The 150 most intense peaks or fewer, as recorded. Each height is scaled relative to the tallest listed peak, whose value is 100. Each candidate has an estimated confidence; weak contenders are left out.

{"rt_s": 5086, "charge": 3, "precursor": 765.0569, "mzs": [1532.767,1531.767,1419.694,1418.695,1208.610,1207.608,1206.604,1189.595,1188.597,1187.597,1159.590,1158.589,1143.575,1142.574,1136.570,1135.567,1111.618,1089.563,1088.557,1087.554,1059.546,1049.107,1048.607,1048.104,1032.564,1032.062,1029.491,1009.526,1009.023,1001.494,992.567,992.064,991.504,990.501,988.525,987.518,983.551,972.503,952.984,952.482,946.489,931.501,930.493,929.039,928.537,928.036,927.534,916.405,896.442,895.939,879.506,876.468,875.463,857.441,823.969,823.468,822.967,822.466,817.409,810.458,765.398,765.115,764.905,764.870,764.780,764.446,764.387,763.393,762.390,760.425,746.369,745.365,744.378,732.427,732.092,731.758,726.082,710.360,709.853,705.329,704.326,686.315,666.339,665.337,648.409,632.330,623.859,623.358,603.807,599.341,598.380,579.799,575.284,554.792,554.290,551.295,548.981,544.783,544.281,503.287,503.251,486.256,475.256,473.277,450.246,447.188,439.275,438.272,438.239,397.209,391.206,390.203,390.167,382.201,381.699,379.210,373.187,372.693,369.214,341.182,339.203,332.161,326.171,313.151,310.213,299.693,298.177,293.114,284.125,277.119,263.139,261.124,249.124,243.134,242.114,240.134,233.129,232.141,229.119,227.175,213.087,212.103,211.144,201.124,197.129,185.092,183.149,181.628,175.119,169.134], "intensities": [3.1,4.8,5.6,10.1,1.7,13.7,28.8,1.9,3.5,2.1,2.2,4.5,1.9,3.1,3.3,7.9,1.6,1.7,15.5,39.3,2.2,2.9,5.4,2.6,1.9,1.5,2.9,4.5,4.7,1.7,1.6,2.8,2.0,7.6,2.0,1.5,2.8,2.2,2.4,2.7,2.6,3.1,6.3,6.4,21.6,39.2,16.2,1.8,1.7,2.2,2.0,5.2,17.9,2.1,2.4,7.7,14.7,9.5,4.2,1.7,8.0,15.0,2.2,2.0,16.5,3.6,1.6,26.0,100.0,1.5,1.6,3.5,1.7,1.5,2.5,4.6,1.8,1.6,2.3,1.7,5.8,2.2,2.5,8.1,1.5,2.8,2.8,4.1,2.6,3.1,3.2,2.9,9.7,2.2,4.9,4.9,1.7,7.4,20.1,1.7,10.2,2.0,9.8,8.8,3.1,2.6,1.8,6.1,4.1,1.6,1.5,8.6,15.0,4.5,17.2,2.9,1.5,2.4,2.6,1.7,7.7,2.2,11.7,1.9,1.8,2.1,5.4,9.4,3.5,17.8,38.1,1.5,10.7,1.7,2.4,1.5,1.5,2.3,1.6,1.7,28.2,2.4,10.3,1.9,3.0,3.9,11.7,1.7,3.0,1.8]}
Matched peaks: {"175.119": "y1 +R", "232.141": "y2 +G", "379.210": "y3 +F", "450.246": "y4 +A", "551.295": "y5 +T", "665.337": "y6 +N", "762.390": "y7 +P", "381.699": "y7++", "438.239": "y8++ +I", "990.501": "y9 +D", "1087.554": "y10 +P", "544.281": "y10++", "1158.589": "y11 +A", "579.799": "y11++", "895.939": "y16++", "952.482": "y17++ +L", "1009.023": "y18++ +L", "277.119": "b2 +FE", "390.203": "b3 +L", "503.287": "b4 +L", "632.330": "b5 +E", "760.425": "b6 +K", "972.503": "b8 +DP", "1135.567": "b9 +Y", "1206.604": "b10 +A", "603.807": "b10++", "1418.695": "b12 +PD", "709.853": "b12++", "1531.767": "b13 +I", "744.378": "y7-H2O", "745.365": "y7-NH3", "372.693": "y7-H2O++", "373.187": "y7-NH3++", "857.441": "b7-H2O", "1188.597": "b10-H2O", "249.124": "a2", "732.427": "a6", "183.149": "internal-IP-CO", "185.092": "internal-DP-CO", "201.124": "internal-DI-CO", "211.144": "internal-IP", "212.103": "internal-PN", "213.087": "internal-DP", "227.175": "internal-LL", "229.119": "internal-DI", "233.129": "internal-PY-CO", "243.134": "internal-EL", "261.124": "internal-PY", "284.125": "internal-APD", "313.151": "internal-PNT", "326.171": "internal-PDI", "332.161": "internal-PYA", "341.182": "internal-KDP", "397.209": "internal-APDI", "447.188": "internal-DPYA", "486.256": "internal-LEKD", "382.201": "y7++ M+1", "391.206": "b3 M+1", "544.783": "y10++ M+1", "666.339": "y6 M+1", "710.360": "b12++ M+1", "746.369": "y7-NH3 M+1", "763.393": "y7 M+1", "896.442": "y16++ M+1", "952.984": "y17++ M+1", "991.504": "y9 M+1", "1009.526": "y18++ M+1", "1088.557": "y10 M+1", "1089.563": "y10 M+2", "1136.570": "b9 M+1", "1159.590": "y11 M+1", "1189.595": "b10-H2O M+1", "1207.608": "b10 M+1", "1208.610": "b10 M+2", "1419.694": "b12 M+1", "1532.767": "b13 M+1"}
Leading candidate: FELLEKDPYAPDIPNTAFGR, probability 99%
Intensity explained: 56%; Order not fixed by the main ion series: F1-E2, D7-P8
Probable second peptide in the scan: VPLQPIPTSLPPQIPDGLRPR, charge 3, m/z 764.45; its peaks: b2 197.129, b3 310.213, b4 438.272, y5 598.380, b6 648.409, y7 810.458

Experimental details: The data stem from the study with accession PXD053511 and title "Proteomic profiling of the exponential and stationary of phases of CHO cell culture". Source organism: Cricetulus griseus. Sample conditions: strain: CHO-K1GS (non-antibody producing); material: cell pellet; medium: CD FortiCHO with 4 mM L-glutamine; treatment: cycloheximide before harvest; dose: 100 µg/ml for 5 min; time: 96 h (exponential phase). Cleaved with trypsin. How were the spectra acquired? On Orbitrap Eclipse, using HCD.